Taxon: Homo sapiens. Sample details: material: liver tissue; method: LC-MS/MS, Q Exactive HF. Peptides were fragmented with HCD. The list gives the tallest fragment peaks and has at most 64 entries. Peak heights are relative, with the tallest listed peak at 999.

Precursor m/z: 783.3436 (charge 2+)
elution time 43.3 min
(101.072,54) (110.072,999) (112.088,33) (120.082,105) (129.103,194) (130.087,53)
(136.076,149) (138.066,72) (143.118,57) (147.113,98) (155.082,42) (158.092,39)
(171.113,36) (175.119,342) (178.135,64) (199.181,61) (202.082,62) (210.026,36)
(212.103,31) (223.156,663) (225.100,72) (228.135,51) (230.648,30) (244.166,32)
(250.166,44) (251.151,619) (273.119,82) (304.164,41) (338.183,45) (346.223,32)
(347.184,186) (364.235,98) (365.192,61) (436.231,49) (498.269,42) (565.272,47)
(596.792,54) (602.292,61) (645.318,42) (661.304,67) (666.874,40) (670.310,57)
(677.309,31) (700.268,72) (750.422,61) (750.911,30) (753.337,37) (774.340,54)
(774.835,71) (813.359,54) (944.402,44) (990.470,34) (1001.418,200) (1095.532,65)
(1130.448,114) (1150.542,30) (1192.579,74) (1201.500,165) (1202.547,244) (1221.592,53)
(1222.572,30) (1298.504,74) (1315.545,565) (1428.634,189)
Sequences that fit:
#1 HLNAEGMLSYC[Carbamidomethyl]DR	very high, 99%
Molecular formula: C64H100N20O22S2; Theoretical neutral mass: 1564.6762 Da; Mass error: -2.3 ppm; Bond coverage: 9 of 12; Source protein: Lambda-crystallin homolog (CRYL1, Q9Y2S2); Location: 242-254; Organism: Homo sapiens; Order taken from the database: S9-D12
Peak labels: imm H (110.072) | imm R-NH3 (112.088) | imm Y (136.076) | y1-NH3 (158.092) | y1 (175.119) | a2 (223.156) | int(LN) (228.135) | b2 (251.151) | y2-NH3 (273.119) | b3-H2O (347.184) | b3 (365.192) | b4 (436.231) | b5 (565.272) | y5 (700.268) | b7 (753.337) | precursor-H2O 2+ (774.340) | precursor-NH3 2+ (774.835) | y6 (813.359) | y7 (944.402) | y8 (1001.418) | y10 (1201.500) | y11-NH3 (1298.504) | y11 (1315.545) | y12 (1428.634)